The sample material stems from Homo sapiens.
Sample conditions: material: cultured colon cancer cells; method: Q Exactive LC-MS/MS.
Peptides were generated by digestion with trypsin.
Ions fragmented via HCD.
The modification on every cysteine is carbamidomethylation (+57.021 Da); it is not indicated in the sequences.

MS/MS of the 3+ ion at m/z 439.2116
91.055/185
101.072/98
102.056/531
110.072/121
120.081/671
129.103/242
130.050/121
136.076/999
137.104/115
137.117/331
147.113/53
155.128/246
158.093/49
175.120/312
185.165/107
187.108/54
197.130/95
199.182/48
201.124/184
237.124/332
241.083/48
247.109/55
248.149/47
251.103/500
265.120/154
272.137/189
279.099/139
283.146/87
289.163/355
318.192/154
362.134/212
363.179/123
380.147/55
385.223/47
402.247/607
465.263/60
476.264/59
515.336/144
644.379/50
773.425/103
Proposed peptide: DYTYEELLNR
ID confidence: very high, 99%
Not ruled out: none
PTMs: none | Molecular formula: C58H86N14O21 | Mass error: +2.9 ppm | Source protein: Eukaryotic translation initiation factor 2 subunit 2 (EIF2S2, P20042) | Organism: Homo sapiens | Stretches of unproven order: D1-Y2
Identified fragments: 175.120: y1, 289.163: y2, 402.247: y3, 515.336: y4, 644.379: y5, 773.425: y6, 279.099: b2, 380.147: b3, 158.093: y1-NH3, 272.137: y2-NH3, 385.223: y3-NH3, 362.134: b3-H2O, 251.103: a2, 237.124: int. YT-CO, 247.109: int. YT-H2O, 265.120: int. YT, 102.056: E immonium, 136.076: Y immonium